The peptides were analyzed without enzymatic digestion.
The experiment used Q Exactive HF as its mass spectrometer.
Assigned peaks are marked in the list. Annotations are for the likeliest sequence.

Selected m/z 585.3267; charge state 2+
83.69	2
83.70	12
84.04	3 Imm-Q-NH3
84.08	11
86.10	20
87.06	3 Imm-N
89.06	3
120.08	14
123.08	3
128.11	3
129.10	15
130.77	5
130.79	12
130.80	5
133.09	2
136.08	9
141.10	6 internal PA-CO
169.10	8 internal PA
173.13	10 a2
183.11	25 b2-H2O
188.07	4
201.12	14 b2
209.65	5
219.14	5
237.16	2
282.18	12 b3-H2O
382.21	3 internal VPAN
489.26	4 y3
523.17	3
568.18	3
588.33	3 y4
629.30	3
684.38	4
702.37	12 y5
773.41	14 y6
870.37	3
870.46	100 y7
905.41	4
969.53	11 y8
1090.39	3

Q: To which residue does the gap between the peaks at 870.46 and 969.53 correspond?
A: The observed gap, 99.07, agrees with the residue mass of valine (V), 99.07.

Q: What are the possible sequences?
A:
1) VTVPANVQRW (0.99)

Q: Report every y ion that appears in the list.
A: y3, y4, y5, y6, y7 and y8.

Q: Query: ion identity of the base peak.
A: m/z 870.46 is identified as y7, representing the last 7 residues (PANVQRW), charge 1+.